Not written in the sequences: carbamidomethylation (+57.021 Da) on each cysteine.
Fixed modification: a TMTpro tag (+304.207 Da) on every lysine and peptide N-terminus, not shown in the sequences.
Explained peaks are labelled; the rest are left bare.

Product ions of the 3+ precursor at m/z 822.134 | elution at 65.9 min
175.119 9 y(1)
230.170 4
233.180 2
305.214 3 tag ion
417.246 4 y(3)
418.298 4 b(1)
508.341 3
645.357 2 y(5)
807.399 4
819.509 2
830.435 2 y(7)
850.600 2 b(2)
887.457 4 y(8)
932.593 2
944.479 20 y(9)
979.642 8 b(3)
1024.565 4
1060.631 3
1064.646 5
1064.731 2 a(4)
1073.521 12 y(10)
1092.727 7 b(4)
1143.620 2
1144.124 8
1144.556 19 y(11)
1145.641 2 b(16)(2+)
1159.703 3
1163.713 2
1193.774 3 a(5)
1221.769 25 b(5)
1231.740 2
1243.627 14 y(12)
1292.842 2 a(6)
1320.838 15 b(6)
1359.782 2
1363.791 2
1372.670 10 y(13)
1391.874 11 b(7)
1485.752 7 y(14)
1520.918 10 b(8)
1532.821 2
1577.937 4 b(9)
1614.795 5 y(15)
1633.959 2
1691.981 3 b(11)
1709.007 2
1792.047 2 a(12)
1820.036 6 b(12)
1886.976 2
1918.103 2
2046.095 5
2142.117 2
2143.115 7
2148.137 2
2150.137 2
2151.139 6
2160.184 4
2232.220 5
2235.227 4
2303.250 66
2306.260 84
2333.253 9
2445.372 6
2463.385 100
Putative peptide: LKELEVAEGGGQVELER
Confidence in the match: 0.99
PTMs: only the fixed ones | Formula: C95[13C]14H184N24[15N]4O35 | Calculated monoisotopic mass: 2463.3830 Da | Intensity explained: 38% | Bond coverage: 14 of 16 | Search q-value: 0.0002 | Protein: Hsp90 co-chaperone Cdc37 (Cdc37, Q63692) | Location: 68-84 | Species: Rattus norvegicus | Measured neutral mass: 2463.380 Da | Order not shown by the fragments: V13-E14, L15-E16

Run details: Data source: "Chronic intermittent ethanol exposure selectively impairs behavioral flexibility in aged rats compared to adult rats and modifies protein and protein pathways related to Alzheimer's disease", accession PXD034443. The origin of the sample is Rattus norvegicus. Sample details: material: hippocampus; time: aged (70 weeks old at start); tmt mix: ethanol gavage and water gavage rats; fraction: 23. Proteolytic enzyme: trypsin. Instrument for these spectra: Q Exactive HF.